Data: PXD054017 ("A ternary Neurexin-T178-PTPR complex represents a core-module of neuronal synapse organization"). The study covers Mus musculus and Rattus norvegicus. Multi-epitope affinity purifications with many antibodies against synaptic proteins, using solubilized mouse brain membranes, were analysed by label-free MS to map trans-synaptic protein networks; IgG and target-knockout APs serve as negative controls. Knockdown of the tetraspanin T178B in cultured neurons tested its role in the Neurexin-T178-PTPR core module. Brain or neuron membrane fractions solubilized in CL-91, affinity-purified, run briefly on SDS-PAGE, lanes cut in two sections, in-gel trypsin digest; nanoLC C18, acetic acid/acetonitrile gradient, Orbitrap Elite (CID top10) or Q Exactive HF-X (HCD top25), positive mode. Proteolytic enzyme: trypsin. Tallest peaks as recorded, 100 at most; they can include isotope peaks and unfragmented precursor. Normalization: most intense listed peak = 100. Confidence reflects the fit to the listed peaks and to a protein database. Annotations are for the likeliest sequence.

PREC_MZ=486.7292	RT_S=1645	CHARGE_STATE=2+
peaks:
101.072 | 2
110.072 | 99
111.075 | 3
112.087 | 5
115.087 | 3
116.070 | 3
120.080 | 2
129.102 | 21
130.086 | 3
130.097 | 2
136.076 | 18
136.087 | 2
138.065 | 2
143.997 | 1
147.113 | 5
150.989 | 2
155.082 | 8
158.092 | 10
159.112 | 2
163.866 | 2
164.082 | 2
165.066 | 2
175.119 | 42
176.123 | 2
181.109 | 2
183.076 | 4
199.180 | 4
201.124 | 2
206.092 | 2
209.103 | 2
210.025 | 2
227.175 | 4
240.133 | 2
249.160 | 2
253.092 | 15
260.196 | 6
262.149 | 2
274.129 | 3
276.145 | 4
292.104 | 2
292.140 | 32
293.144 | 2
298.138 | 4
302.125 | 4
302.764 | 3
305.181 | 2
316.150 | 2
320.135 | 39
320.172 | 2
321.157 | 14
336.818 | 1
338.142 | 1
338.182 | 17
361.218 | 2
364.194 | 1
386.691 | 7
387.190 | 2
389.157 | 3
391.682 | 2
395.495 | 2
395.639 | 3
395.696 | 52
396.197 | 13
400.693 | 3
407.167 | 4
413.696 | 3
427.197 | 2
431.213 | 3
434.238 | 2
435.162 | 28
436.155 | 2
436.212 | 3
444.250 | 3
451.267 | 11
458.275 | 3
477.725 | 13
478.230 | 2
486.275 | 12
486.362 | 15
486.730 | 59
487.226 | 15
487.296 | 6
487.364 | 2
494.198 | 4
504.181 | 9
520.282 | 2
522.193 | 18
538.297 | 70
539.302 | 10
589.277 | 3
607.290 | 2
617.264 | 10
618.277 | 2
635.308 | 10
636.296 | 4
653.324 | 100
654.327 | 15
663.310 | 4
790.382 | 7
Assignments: y1 (175.119); y2 (338.182); y3 (451.267); y4 (538.297); y5 (653.324); y6 (790.382); y6++ (395.696); y7++ (431.213); b2 (183.076); b3 (320.135); b4 (435.162); b5 (522.193); y1-NH3 (158.092); y2-H2O (320.172); y2-NH3 (321.157); y3-NH3 (434.238); y4-H2O (520.282); y5-H2O (635.308); y5-NH3 (636.296); y6-H2O++ (386.691); b2-H2O (165.066); b3-H2O (302.125); b5-H2O (504.181); b6-H2O (617.264); a2 (155.082); a3 (292.140); a4 (407.167); a5 (494.198); precursor-H2O++ (477.725); precursor++ (486.730); internal AH-CO (181.109); internal SL (201.124); internal AH (209.103); internal HD (253.092); internal DSL-H2O (298.138); internal DSL (316.150); Imm-Q (101.072); Imm-H (110.072); Imm-R-NH3 (112.087); Imm-Y (136.076); Imm-H isotope (111.075); y1 isotope (176.123); a3 isotope (293.144); y6-H2O++ isotope (387.190); y6++ isotope (396.197); precursor-H2O++ isotope (478.230); y4 isotope (539.302); y5 isotope (654.327)
Plausible peptides:
- (-17.03)-QAHDSLYR: high, 99%
Calculated mass: 971.4461 Da | Backbone bonds with an ion: 7 of 7 | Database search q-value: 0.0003 | Neutral mass: 971.444 Da | Order not fixed by the main ion series: none